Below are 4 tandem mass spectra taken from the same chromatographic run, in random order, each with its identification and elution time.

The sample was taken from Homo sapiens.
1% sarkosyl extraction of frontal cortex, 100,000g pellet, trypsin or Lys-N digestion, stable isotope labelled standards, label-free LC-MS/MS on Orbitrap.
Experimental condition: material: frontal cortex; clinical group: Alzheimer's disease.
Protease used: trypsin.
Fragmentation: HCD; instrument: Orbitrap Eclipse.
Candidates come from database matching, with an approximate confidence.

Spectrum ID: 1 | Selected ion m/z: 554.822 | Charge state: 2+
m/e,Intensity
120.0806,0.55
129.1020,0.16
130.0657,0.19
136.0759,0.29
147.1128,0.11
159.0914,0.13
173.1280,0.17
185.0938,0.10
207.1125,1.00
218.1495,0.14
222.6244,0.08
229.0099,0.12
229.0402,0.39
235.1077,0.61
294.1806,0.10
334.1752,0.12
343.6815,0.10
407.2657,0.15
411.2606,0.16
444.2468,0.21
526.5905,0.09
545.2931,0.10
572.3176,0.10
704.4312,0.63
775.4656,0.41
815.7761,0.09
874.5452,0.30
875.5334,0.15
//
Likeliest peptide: SFVAPSILFK (99%)
Assigned peaks: [(120.0806, "F immonium"), (129.1020, "y1-H2O"), (147.1128, "y1"), (185.0938, "internal PS"), (207.1125, "a2"), (235.1077, "b2"), (294.1806, "y2"), (334.1752, "b3"), (407.2657, "y3"), (411.2606, "internal PSIL"), (704.4312, "y6"), (775.4656, "y7"), (874.5452, "y8")]
RT: 88.6 min

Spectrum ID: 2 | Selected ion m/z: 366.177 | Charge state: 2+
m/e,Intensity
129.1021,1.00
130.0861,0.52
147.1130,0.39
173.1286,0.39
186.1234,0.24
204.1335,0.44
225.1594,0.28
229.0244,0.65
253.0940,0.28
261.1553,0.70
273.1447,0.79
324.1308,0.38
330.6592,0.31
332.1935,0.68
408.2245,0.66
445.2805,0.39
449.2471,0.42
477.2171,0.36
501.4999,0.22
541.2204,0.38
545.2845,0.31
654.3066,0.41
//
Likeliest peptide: ADHFGGK (99%)
Assigned peaks: [(129.1021, "y1-H2O"), (130.0861, "y1-NH3"), (147.1130, "y1"), (186.1234, "y2-H2O"), (204.1335, "y2"), (253.0940, "internal DH"), (261.1553, "y3"), (273.1447, "y5²⁺"), (324.1308, "b3"), (330.6592, "y6²⁺"), (408.2245, "y4"), (545.2845, "y5")]
RT: 22.0 min

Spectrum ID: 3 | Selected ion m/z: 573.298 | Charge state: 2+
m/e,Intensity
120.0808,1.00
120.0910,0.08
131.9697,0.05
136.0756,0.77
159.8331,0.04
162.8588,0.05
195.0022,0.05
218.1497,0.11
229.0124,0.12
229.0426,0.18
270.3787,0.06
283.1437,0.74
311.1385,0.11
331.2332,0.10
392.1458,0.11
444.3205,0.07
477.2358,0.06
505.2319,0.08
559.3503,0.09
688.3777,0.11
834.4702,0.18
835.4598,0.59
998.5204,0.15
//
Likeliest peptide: FYFEN[Deamidated]LLAK (98%)
Assigned peaks: [(120.0808, "F immonium"), (136.0756, "Y immonium"), (218.1497, "y2"), (283.1437, "a2"), (311.1385, "b2"), (331.2332, "y3"), (392.1458, "internal FEN[Deamidated]"), (444.3205, "y4"), (505.2319, "internal FEN[Deamidated]L"), (559.3503, "y5"), (688.3777, "y6"), (835.4598, "y7"), (998.5204, "y8")]
RT: 95.7 min

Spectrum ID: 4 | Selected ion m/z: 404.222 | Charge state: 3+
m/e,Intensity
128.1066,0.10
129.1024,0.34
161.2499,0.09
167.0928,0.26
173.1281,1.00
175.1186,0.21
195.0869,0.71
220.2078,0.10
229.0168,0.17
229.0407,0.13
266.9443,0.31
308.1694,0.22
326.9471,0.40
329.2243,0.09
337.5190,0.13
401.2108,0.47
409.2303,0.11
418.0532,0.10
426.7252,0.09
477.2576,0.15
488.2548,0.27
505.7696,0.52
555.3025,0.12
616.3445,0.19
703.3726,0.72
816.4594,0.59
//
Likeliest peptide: TVGHLSSKPER (99%)
Assigned peaks: [(167.0928, "internal GH-CO"), (173.1281, "a2"), (175.1186, "y1"), (195.0869, "internal GH"), (308.1694, "internal GHL"), (337.5190, "y9³⁺"), (401.2108, "y3"), (477.2576, "y8²⁺"), (505.7696, "y9²⁺"), (555.3025, "y10²⁺"), (616.3445, "y5"), (703.3726, "y6"), (816.4594, "y7")]
RT: 18.0 min